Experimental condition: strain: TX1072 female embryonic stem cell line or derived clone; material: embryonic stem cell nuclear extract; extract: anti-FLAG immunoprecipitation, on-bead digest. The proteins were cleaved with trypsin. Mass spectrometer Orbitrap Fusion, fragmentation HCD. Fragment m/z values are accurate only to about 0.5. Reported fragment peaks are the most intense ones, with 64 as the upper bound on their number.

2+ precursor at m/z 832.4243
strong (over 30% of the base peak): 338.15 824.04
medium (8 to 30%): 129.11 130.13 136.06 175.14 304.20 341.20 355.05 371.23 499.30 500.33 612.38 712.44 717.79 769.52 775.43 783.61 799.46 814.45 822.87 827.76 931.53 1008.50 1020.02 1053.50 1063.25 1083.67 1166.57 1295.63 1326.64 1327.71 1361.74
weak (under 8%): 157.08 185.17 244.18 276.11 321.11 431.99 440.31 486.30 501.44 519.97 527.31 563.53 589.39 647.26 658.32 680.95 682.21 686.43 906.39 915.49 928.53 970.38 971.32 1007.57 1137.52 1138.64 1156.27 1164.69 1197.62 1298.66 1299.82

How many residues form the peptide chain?
Peptide length = 13 residues.

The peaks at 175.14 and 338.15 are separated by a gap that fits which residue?
The residue matching the gap of 163.01 is tyrosine (Y), residue mass 163.06.

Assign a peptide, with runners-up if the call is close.
RLQEIENSINEYR, 99%

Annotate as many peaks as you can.
- y1, 175.14
- y2, 338.15
- y9, 1137.52
- b4, 527.31
- b6, 769.52
- b8, 970.38
- b9, 1083.67
- b10, 1197.62
- b11, 1326.64
- y1-H2O, 157.08
- y2-NH3, 321.11
- y8-NH3, 1007.57
- a1, 129.11
- a4, 499.30
- a5, 612.38
- a11, 1298.66
- immonium Y, 136.06
- b11 isotope, 1327.71